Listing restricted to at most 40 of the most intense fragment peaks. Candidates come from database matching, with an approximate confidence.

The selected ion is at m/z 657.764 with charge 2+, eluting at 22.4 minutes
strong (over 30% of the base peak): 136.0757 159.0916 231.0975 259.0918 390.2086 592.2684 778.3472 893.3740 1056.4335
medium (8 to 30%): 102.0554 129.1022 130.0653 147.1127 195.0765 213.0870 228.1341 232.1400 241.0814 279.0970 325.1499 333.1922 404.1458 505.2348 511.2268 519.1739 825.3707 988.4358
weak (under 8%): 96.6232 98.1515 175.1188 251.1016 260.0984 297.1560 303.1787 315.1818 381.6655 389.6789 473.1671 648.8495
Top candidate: EEYDWSDSAGR (confidence 0.99)
Theoretical neutral mass: 1313.5160 Da; Intensity explained: 80%; Cleavages seen: 9 of 10; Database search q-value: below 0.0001; Neutral mass: 1313.513 Da
Identified fragments: 102.06 a1, 136.08 Y immonium, 159.09 W immonium, 175.12 y1, 231.10 a2, 232.14 y2, 241.08 b2-H2O, 251.10 int. YD-CO, 259.09 b2, 279.10 int. YD, 303.18 y3, 389.68 y7 2+, 390.21 y4, 404.15 b3-H2O, 505.23 y5, 519.17 b4-H2O, 592.27 y6, 778.35 y7, 893.37 y8, 1056.43 y9

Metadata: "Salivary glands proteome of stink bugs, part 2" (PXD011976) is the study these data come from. The origin of the sample is Nezara viridula. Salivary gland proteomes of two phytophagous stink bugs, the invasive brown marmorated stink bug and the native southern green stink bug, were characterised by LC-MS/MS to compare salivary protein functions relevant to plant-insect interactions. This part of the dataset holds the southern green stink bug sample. Recorded for this sample: material: salivary glands; sex and stage: mature female; extract: soluble protein extract, trypsin digest. Cleavage enzyme: trypsin. Acquisition was done on Q Exactive Plus.